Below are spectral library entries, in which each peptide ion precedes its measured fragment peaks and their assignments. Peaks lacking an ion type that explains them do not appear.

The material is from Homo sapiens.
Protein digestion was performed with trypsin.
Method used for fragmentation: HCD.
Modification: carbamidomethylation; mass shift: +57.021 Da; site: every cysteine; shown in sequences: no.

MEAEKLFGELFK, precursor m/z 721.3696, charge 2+
104.05	40	M immonium
120.08	100	F immonium
129.10	92	y1-H2O
130.09	24	y1-NH3
147.11	45	y1
233.09	57	a2
261.09	74	b2
294.18	55	y2
332.12	43	b3
461.17	26	b4
591.33	30	y10^2+
593.33	39	y5
702.35	21	b6
740.39	77	y6
853.48	72	y7
981.58	38	y8
1035.48	20	b9
1148.56	20	b10
1181.66	40	y10
Confidence in the match: almost certain

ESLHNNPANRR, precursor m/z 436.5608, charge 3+
110.07	27	H immonium
175.12	16	y1
199.07	7	b2-H2O
251.15	5	internal LH
252.11	6	internal HN
298.67	10	y5-NH3^2+
307.18	20	y5^2+
326.84	59	y8^3+
355.69	6	y6-NH3^2+
364.21	19	y6^2+
366.15	3	internal HNN
393.55	6	y10^3+
412.71	12	y7-NH3^2+
421.23	100	y7^2+
428.24	9	y3-NH3
430.56	71	prec-H2O^3+
445.27	5	y3
449.22	5	b4-H2O
481.24	12	y8-NH3^2+
489.76	65	y8^2+
499.28	7	y4-NH3
546.30	17	y9^2+
563.26	7	b5-H2O
589.82	8	y10^2+
596.33	14	y5-NH3
677.31	13	b6-H2O
710.38	5	y6-NH3
824.42	4	y7-NH3
Confidence in the match: almost certain

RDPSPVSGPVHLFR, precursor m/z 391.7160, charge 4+
110.07	11	H immonium
127.09	4	internal GP-CO
155.08	6	internal GP
169.13	41	internal PV-CO
175.12	11	y1
197.13	9	internal PV
213.09	4	internal DP
242.11	8	internal SGP
251.15	5	internal HL
255.11	4	b2-NH3
272.14	45	b2
286.67	24	y4^2+
322.19	15	y2
341.18	4	internal PVSG
369.19	16	b3
370.21	4	y10^3+
384.73	29	y6^2+
413.24	23	y7^2+
428.23	23	a4
435.27	30	y3
438.21	55	b4-H2O
447.75	5	y8-H2O^2+
456.22	100	b4
456.76	52	y8^2+
506.29	7	y9^2+
555.31	5	y4-NH3
572.33	56	y4
671.40	17	y5
768.45	12	y6
825.47	13	y7
912.50	32	y8
Confidence in the match: almost certain

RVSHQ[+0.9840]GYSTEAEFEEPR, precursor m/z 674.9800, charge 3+
136.08	21	Y immonium
272.17	31	y2
333.67	26	b6^2+
415.20	53	b7^2+
449.71	41	b8-H2O^2+
677.32	85	y5
806.37	35	y6
877.41	100	y7
1006.45	49	y8
1107.48	31	y9
Confidence in the match: highly likely